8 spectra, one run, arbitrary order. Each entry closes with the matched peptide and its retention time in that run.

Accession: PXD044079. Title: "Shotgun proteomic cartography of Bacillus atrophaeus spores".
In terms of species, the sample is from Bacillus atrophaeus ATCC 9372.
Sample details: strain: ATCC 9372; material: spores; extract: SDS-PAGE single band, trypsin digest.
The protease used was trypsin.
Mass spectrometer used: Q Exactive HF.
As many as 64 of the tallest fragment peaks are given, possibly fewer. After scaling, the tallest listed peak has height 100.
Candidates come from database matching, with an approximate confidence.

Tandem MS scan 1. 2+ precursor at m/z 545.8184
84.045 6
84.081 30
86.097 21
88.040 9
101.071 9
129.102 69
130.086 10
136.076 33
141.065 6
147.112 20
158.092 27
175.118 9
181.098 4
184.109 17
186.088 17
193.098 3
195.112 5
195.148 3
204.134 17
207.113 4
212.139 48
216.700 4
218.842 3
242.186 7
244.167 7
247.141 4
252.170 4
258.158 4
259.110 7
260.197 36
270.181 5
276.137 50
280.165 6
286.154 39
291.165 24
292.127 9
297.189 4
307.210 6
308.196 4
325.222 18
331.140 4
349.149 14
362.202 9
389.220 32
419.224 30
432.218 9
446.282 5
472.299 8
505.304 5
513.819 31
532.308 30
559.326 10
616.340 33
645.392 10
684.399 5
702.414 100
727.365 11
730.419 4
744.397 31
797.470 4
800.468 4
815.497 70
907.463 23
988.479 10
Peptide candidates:
1. M[Oxidation]KIGIIGASGK [0.99]
Peak assignments:
84.045 6 unknown
84.081 30 immonium K-NH3
86.097 21 immonium L/I
88.040 9 unknown
101.071 9 unknown
129.102 69 y1-H2O
130.086 10 y1-NH3
136.076 33 unknown
141.065 6 unknown
147.112 20 y1
158.092 27 unknown
175.118 9 unknown
181.098 4 unknown
184.109 17 unknown
186.088 17 unknown
193.098 3 unknown
195.112 5 unknown
195.148 3 unknown
204.134 17 y2
207.113 4 unknown
212.139 48 b2-CH4SO
216.700 4 unknown
218.842 3 unknown
242.186 7 int. KI
244.167 7 unknown
247.141 4 unknown
252.170 4 unknown
258.158 4 unknown
259.110 7 b2-NH3
260.197 36 unknown
270.181 5 unknown
276.137 50 b2
280.165 6 b5^2
286.154 39 unknown
291.165 24 y3
292.127 9 unknown
297.189 4 unknown
307.210 6 unknown
308.196 4 unknown
325.222 18 b3-CH4SO
331.140 4 unknown
349.149 14 unknown
362.202 9 y4
389.220 32 b3
419.224 30 y5
432.218 9 unknown
446.282 5 unknown
472.299 8 y10^2
505.304 5 unknown
513.819 31 precursor-CH4SO^2
532.308 30 y6
559.326 10 b5
616.340 33 unknown
645.392 10 y7
684.399 5 y8-H2O
702.414 100 y8
727.365 11 unknown
730.419 4 unknown
744.397 31 unknown
797.470 4 unknown
800.468 4 b8
815.497 70 y9
907.463 23 unknown
988.479 10 unknown
Another precursor seems to contribute: NAYQAIQER, 2+, precursor 546.78. Ions: y1 175.118, b2 186.088, b3 349.149, y3 432.218, y5 616.340, y6 744.397, y7 907.463
tR = 38.3 min

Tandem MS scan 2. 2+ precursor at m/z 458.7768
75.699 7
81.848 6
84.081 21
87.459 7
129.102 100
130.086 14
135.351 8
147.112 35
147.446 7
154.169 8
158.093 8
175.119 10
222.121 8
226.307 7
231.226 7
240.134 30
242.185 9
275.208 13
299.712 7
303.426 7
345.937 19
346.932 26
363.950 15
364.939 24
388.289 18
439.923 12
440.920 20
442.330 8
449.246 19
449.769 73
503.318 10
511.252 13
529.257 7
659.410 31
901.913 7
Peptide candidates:
1. EKGVDIKK [0.99]
Peak assignments:
75.699 7 unknown
81.848 6 unknown
84.081 21 immonium K-NH3
87.459 7 unknown
129.102 100 y1-H2O
130.086 14 y1-NH3
135.351 8 unknown
147.112 35 y1
147.446 7 unknown
154.169 8 unknown
158.093 8 unknown
175.119 10 unknown
222.121 8 unknown
226.307 7 unknown
231.226 7 unknown
240.134 30 b2-H2O
242.185 9 unknown
275.208 13 y2
299.712 7 unknown
303.426 7 unknown
345.937 19 unknown
346.932 26 unknown
363.950 15 unknown
364.939 24 unknown
388.289 18 y3
439.923 12 unknown
440.920 20 unknown
442.330 8 unknown
449.246 19 unknown
449.769 73 precursor-H2O^2
503.318 10 y4
511.252 13 b5-H2O
529.257 7 b5
659.410 31 y6
901.913 7 unknown
tR = 10.4 min

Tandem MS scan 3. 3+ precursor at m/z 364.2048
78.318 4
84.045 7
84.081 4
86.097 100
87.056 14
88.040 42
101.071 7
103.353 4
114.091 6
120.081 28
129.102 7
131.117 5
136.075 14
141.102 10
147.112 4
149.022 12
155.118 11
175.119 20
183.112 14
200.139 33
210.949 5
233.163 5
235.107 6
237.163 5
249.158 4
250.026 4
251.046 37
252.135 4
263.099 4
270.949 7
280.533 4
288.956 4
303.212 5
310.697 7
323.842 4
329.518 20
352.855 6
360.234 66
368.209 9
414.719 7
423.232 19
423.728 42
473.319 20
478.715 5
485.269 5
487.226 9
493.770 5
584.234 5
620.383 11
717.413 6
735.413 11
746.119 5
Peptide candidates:
1. NLQDFIGKR [0.99]
Peak assignments:
78.318 4 unknown
84.045 7 immonium Q-NH3
84.081 4 immonium K-NH3
86.097 100 immonium L/I
87.056 14 a1
88.040 42 immonium D
101.071 7 immonium Q
103.353 4 unknown
114.091 6 unknown
120.081 28 immonium F
129.102 7 unknown
131.117 5 unknown
136.075 14 unknown
141.102 10 unknown
147.112 4 unknown
149.022 12 unknown
155.118 11 unknown
175.119 20 y1
183.112 14 unknown
200.139 33 a2
210.949 5 unknown
233.163 5 unknown
235.107 6 unknown
237.163 5 y4^2
249.158 4 unknown
250.026 4 unknown
251.046 37 unknown
252.135 4 unknown
263.099 4 unknown
270.949 7 unknown
280.533 4 unknown
288.956 4 unknown
303.212 5 y2
310.697 7 y5^2
323.842 4 unknown
329.518 20 unknown
352.855 6 unknown
360.234 66 y3
368.209 9 y6^2
414.719 7 unknown
423.232 19 y7-H2O^2
423.728 42 y7-NH3^2
473.319 20 y4
478.715 5 unknown
485.269 5 unknown
487.226 9 unknown
493.770 5 unknown
584.234 5 unknown
620.383 11 y5
717.413 6 unknown
735.413 11 y6
746.119 5 unknown
tR = 61.9 min

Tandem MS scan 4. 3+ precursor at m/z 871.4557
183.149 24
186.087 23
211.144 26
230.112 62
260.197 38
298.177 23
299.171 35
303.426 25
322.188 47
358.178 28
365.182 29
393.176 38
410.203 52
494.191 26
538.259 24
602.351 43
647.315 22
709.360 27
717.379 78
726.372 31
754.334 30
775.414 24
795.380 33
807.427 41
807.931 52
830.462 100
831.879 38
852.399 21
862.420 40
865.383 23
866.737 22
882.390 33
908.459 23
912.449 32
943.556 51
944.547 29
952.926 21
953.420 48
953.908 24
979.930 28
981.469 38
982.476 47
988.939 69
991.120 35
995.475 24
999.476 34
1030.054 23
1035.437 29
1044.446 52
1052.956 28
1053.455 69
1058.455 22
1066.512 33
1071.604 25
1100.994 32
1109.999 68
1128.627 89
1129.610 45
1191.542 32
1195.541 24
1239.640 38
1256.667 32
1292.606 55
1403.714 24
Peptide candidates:
1. QGIQVEAWSPLM[Oxidation]QGQLLDNEVLK [0.99]
Peak assignments:
183.149 24 unknown
186.087 23 b2
211.144 26 unknown
230.112 62 unknown
260.197 38 y2
298.177 23 int. SPL
299.171 35 b3
303.426 25 unknown
322.188 47 unknown
358.178 28 int. PLM[Oxidation]
365.182 29 unknown
393.176 38 unknown
410.203 52 b4-NH3
494.191 26 unknown
538.259 24 unknown
602.351 43 y5
647.315 22 unknown
709.360 27 b7-NH3
717.379 78 y6
726.372 31 b7
754.334 30 unknown
775.414 24 unknown
795.380 33 unknown
807.427 41 y14^2
807.931 52 y14^2 iso1
830.462 100 y7
831.879 38 unknown
852.399 21 unknown
862.420 40 unknown
865.383 23 unknown
866.737 22 unknown
882.390 33 unknown
908.459 23 unknown
912.449 32 b8
943.556 51 y8
944.547 29 unknown
952.926 21 unknown
953.420 48 unknown
953.908 24 unknown
979.930 28 unknown
981.469 38 b9-H2O
982.476 47 b9-NH3
988.939 69 unknown
991.120 35 unknown
995.475 24 unknown
999.476 34 b9
1030.054 23 unknown
1035.437 29 unknown
1044.446 52 unknown
1052.956 28 unknown
1053.455 69 unknown
1058.455 22 unknown
1066.512 33 unknown
1071.604 25 y9
1100.994 32 unknown
1109.999 68 unknown
1128.627 89 y10
1129.610 45 unknown
1191.542 32 unknown
1195.541 24 unknown
1239.640 38 y11-NH3
1256.667 32 y11
1292.606 55 unknown
1403.714 24 y12
tR = 114.9 min

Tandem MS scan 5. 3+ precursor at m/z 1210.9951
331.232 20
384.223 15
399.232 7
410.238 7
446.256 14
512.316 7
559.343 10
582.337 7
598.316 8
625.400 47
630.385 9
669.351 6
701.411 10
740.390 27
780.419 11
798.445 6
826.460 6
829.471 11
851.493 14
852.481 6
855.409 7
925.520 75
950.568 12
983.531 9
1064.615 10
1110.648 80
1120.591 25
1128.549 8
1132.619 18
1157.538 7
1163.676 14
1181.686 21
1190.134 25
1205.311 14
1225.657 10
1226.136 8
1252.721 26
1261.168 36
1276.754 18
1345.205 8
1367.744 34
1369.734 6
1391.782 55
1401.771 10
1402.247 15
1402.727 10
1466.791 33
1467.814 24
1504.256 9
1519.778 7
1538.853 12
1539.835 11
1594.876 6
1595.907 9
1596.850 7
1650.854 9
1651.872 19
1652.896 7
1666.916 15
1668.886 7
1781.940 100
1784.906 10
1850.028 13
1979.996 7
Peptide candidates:
1. RLELLPEVNVLDFGADPTGKVDAAPAIQAALDLAK [0.99]
Peak assignments:
331.232 20 y3
384.223 15 int. PTGK
399.232 7 b3
410.238 7 int. PAIQ
446.256 14 y4
512.316 7 b4
559.343 10 y5
582.337 7 b10^2
598.316 8 int. PTGKVD
625.400 47 b5
630.385 9 y6
669.351 6 unknown
701.411 10 y7
740.390 27 unknown
780.419 11 unknown
798.445 6 b14^2
826.460 6 y17^2
829.471 11 y8
851.493 14 b7
852.481 6 unknown
855.409 7 unknown
925.520 75 y19^2
950.568 12 b8
983.531 9 unknown
1064.615 10 b9
1110.648 80 y11
1120.591 25 y23^2
1128.549 8 unknown
1132.619 18 b21^2
1157.538 7 unknown
1163.676 14 b10
1181.686 21 y12
1190.134 25 b22^2
1205.311 14 precursor-NH3^3
1225.657 10 b23^2
1226.136 8 y25-NH3^2
1252.721 26 y13
1261.168 36 b24^2
1276.754 18 b11
1345.205 8 b26^2
1367.744 34 y14
1369.734 6 unknown
1391.782 55 b12
1401.771 10 b27^2
1402.247 15 unknown
1402.727 10 unknown
1466.791 33 unknown
1467.814 24 unknown
1504.256 9 unknown
1519.778 7 unknown
1538.853 12 b13
1539.835 11 unknown
1594.876 6 unknown
1595.907 9 unknown
1596.850 7 unknown
1650.854 9 b32^2
1651.872 19 unknown
1652.896 7 unknown
1666.916 15 b15
1668.886 7 unknown
1781.940 100 b16
1784.906 10 unknown
1850.028 13 y19
1979.996 7 unknown
tR = 120.0 min

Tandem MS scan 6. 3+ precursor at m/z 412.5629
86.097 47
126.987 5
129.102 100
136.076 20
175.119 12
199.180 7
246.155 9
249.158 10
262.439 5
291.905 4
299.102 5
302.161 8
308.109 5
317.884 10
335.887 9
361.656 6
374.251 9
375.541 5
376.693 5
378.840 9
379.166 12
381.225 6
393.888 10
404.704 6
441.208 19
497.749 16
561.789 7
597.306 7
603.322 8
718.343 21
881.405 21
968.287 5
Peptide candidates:
1. LKLYDNDKAR [0.99]
Peak assignments:
86.097 47 immonium L/I
126.987 5 unknown
129.102 100 unknown
136.076 20 immonium Y
175.119 12 y1
199.180 7 unknown
246.155 9 y2
249.158 10 unknown
262.439 5 unknown
291.905 4 unknown
299.102 5 unknown
302.161 8 y5^2
308.109 5 unknown
317.884 10 unknown
335.887 9 unknown
361.656 6 unknown
374.251 9 y3
375.541 5 unknown
376.693 5 unknown
378.840 9 unknown
379.166 12 unknown
381.225 6 unknown
393.888 10 unknown
404.704 6 unknown
441.208 19 y7^2
497.749 16 y8^2
561.789 7 y9^2
597.306 7 unknown
603.322 8 y5
718.343 21 y6
881.405 21 y7
968.287 5 unknown
tR = 25.1 min

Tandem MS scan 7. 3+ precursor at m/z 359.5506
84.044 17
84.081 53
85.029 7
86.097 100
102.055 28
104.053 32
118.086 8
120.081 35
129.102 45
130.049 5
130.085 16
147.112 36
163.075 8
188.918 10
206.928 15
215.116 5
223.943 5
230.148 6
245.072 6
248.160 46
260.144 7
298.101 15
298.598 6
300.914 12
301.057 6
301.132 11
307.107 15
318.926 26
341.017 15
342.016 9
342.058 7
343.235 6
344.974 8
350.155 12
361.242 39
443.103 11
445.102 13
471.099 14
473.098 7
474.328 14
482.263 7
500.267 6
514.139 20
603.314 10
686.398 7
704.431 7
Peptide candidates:
1. MKITELLTK [0.99]
Peak assignments:
84.044 17 immonium E-H2O
84.081 53 immonium K-NH3
85.029 7 unknown
86.097 100 immonium L/I
102.055 28 immonium E
104.053 32 immonium M
118.086 8 unknown
120.081 35 unknown
129.102 45 y1-H2O
130.049 5 unknown
130.085 16 y1-NH3
147.112 36 y1
163.075 8 unknown
188.918 10 unknown
206.928 15 unknown
215.116 5 unknown
223.943 5 unknown
230.148 6 y2-H2O
245.072 6 unknown
248.160 46 y2
260.144 7 b2
298.101 15 unknown
298.598 6 unknown
300.914 12 unknown
301.057 6 unknown
301.132 11 unknown
307.107 15 unknown
318.926 26 unknown
341.017 15 unknown
342.016 9 unknown
342.058 7 unknown
343.235 6 y3-H2O
344.974 8 unknown
350.155 12 unknown
361.242 39 y3
443.103 11 unknown
445.102 13 unknown
471.099 14 unknown
473.098 7 unknown
474.328 14 y4
482.263 7 unknown
500.267 6 unknown
514.139 20 unknown
603.314 10 b5
686.398 7 y6-H2O
704.431 7 y6
tR = 71.2 min

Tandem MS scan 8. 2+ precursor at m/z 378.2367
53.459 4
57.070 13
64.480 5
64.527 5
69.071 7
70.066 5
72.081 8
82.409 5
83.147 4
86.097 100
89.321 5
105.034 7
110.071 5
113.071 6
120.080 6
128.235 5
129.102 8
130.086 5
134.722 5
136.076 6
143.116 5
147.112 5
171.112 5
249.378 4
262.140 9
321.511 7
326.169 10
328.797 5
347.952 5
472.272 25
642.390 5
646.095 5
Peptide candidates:
1. IGLPLDK [0.99]
Peak assignments:
53.459 4 unknown
57.070 13 unknown
64.480 5 unknown
64.527 5 unknown
69.071 7 unknown
70.066 5 immonium P
72.081 8 unknown
82.409 5 unknown
83.147 4 unknown
86.097 100 immonium L/I
89.321 5 unknown
105.034 7 unknown
110.071 5 unknown
113.071 6 unknown
120.080 6 unknown
128.235 5 unknown
129.102 8 y1-H2O
130.086 5 y1-NH3
134.722 5 unknown
136.076 6 unknown
143.116 5 a2
147.112 5 y1
171.112 5 b2
249.378 4 unknown
262.140 9 y2
321.511 7 unknown
326.169 10 int. PLD
328.797 5 unknown
347.952 5 unknown
472.272 25 y4
642.390 5 y6
646.095 5 unknown
tR = 67.5 min